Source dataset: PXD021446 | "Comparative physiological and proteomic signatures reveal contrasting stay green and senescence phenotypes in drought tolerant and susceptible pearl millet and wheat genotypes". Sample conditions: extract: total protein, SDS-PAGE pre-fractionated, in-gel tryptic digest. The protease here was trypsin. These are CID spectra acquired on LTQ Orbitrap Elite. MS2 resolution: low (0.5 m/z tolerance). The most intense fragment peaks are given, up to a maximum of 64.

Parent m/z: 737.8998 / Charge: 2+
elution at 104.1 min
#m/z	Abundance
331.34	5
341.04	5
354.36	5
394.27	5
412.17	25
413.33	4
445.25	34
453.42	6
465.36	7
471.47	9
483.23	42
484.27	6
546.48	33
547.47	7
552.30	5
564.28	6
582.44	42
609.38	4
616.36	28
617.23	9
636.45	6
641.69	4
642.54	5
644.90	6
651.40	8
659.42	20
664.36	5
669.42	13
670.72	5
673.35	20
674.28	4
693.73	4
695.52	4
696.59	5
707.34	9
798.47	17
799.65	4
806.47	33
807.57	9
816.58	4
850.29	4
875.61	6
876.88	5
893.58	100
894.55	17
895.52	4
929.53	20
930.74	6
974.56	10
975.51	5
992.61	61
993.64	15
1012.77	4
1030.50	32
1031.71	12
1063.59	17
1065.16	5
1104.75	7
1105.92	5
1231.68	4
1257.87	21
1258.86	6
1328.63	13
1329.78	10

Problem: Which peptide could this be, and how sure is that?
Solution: (+42.01)-SGGPAAVSFLTNIAK 99%

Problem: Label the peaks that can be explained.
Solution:
893.58  y8+
992.61  y9+
582.44  b7+
483.23  b6+
445.25  y4+
806.47  y7+
546.48  y5+
1030.50  b11+
616.36  y12++
412.17  b5+
673.35  y14++
659.42  y6+
929.53  b10+
1063.59  y10+
798.47  b9-H2O+
894.55  y8+ M+1
993.64  y9+ M+1
669.42  b8+
1328.63  b14+
974.56  y9-H2O+
1329.78  b14+ M+1
807.57  y7+ M+1
651.40  b8-H2O+
465.36  b6-H2O+
547.47  y5+ M+1
875.61  y8-H2O+
484.27  b6+ M+1
644.90  y13++
564.28  b7-H2O+
331.34  y3+
394.27  b5-H2O+
341.04  b4+
799.65  b9-H2O+ M+1
1231.68  y12+
413.33  b5+ M+1

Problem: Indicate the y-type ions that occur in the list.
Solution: y3, y4, y5, y6, y7, y8, y9, y10, y12, y13 and y14.

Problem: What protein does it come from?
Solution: Prohibitin (CAMPLR22A2D_LOCUS3278, A0A9R1JH86, Triticum aestivum), residues 2 to 16; it is shared, with other genes numbering 2.